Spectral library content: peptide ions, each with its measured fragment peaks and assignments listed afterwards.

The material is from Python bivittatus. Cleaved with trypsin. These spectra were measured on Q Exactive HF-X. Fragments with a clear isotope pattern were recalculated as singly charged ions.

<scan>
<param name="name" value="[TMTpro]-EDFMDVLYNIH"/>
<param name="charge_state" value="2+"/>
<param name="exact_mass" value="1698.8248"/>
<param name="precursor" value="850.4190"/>
<Mz>110.072 120.081 136.076 156.077 175.119 187.108 200.139 201.123 212.103 215.103 223.155 228.134 230.170 233.180 243.109 247.074 249.160 251.150 269.161 278.113 288.203 305.214 323.225 354.140 362.271 383.203 388.288 390.267 391.197 414.199 418.299 434.257 451.320 468.184 491.246 546.266 548.373 549.284 553.275 564.404 574.315 581.268 617.366 635.443 693.389 696.352 721.384 736.489 807.525 822.425 827.393 833.444 855.466 941.417 942.419 1013.494 1021.661 1041.488 1120.727 1126.580 1154.572 1317.634 1431.675 1682.814</Mz>
<relInt>516 81 225 903 67 27 25 25 18 18 19 26 83 41 19 49 28 50 119 83 66 84 73 77 43 86 29 114 39 44 18 69 155 98 40 44 22 152 27 55 67 118 20 25 21 180 32 38 36 32 101 42 22 20 999 37 23 613 19 22 329 74 115 23</relInt>
<label>"immonium H" "immonium F" "immonium Y" "y1" "" "DV-CO internal" "NI-CO internal" "" "" "DV internal" "" "NI internal" "" "" "" "MD internal" "" "y2-H2O" "y2" "YN internal" "" "tag ion" "" "" "" "y3" "" "" "LYN internal" "" "" "b1" "" "" "" "y4" "" "b2" "" "" "" "" "" "" "" "b3" "" "" "" "" "b4" "" "" "" "b5" "a6" "" "b6" "" "a7" "b7" "b8" "b9" ""</label>
</scan>
Confidence in the match: very high, 99%

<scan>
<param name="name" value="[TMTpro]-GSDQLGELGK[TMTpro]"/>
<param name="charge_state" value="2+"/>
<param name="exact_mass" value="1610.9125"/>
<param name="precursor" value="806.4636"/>
<Mz>179.170 230.170 232.177 233.180 305.214 362.236 388.289 449.268 451.320 508.342 564.295 621.426 664.360 692.354 750.469 759.437 777.443 862.460 870.470 875.485 920.575 963.507 991.502 1030.622 1031.606 1048.632 1076.591 1104.586 1161.607 1163.659 1179.617 1219.610 1225.631 1250.692 1307.713 1379.748 1382.758 1433.765 1436.777 1439.784 1450.782 1454.796 1481.785 1593.908 1611.920</Mz>
<relInt>11 102 27 48 60 39 23 23 66 152 189 117 14 116 34 15 35 47 13 13 54 27 165 10 40 71 14 89 41 16 15 10 18 21 35 28 40 45 39 23 324 548 17 57 999</relInt>
<label>"" "" "" "" "tag ion" "b1" "" "b2" "y1" "y2" "b3" "y3" "a4" "b4" "y4" "" "" "b6" "" "" "y6" "a7" "b7" "y7-H2O" "y7-NH3" "y7" "a8" "b8" "b9" "y8" "" "" "" "y9" "" "" "" "" "" "" "" "" "" "" "parent"</label>
</scan>
Confidence in the match: very high, 99%